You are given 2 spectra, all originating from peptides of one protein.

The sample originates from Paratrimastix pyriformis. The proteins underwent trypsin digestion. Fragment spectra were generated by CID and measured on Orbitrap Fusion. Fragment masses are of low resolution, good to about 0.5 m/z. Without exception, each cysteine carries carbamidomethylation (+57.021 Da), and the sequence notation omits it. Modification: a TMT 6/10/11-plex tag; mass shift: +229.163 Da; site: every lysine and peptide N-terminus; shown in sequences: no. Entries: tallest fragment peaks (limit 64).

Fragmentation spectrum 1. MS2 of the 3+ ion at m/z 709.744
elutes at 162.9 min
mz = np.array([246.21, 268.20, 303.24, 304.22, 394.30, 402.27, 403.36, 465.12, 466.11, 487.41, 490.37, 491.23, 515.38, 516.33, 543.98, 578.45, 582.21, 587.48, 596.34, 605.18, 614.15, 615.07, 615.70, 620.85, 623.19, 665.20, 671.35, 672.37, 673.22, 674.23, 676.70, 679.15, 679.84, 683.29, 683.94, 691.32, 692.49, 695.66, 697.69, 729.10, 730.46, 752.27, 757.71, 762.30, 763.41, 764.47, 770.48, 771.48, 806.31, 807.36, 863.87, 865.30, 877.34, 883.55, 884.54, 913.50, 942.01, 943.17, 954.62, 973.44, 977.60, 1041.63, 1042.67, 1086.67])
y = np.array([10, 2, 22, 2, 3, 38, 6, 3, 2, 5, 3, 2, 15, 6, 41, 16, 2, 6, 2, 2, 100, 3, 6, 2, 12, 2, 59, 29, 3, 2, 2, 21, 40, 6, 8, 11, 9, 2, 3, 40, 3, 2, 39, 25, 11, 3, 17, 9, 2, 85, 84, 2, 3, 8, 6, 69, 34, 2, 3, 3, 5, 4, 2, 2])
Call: M(+15.99)NTVAPNLSALVGVLVGAR
Estimated confidence: 0.99
Labelled peaks: 246.21: y2, 303.24: y3, 402.27: y4, 403.36: y4 iso1, 515.38: y5, 516.33: y5 iso1, 543.98: b8++, 587.48: b9++, 614.15: y6 or b10-H2O++, 623.19: b10++, 671.35: y7, 672.37: y7 iso1, 679.84: b11++, 691.32: b4, 729.10: b12++, 757.71: b13++, 762.30: b5, 763.41: b5 iso1, 770.48: y8, 771.48: y8 iso1, 807.36: b14++, 863.87: b15++, 883.55: y9, 884.54: y9 iso1, 913.50: b16++, 942.01: b17++, 954.62: y10, 973.44: b7, 1041.63: y11, 1042.67: y11 iso1, 1086.67: b8

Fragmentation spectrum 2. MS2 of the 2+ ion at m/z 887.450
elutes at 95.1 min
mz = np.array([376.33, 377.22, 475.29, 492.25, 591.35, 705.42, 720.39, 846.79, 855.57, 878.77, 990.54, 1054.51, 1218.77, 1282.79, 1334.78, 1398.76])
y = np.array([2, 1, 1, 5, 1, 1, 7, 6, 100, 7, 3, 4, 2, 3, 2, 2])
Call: FDVNSM(+15.99)DNMVK
Estimated confidence: 0.99
Labelled peaks: 376.33: y1, 492.25: b2, 591.35: b3, 705.42: b4, 720.39: y4, 1054.51: b7, 1282.79: y9, 1398.76: b10

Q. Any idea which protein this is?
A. Nucleolar protein 56 (PAPYR_10545, A0ABQ8UBD6).

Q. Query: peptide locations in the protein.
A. FDVNSMDNMVK (974-984), MNTVAPNLSALVGVLVGAR (1104-1122).

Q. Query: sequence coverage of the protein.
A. 2% of the sequence (30 out of 1322 residues).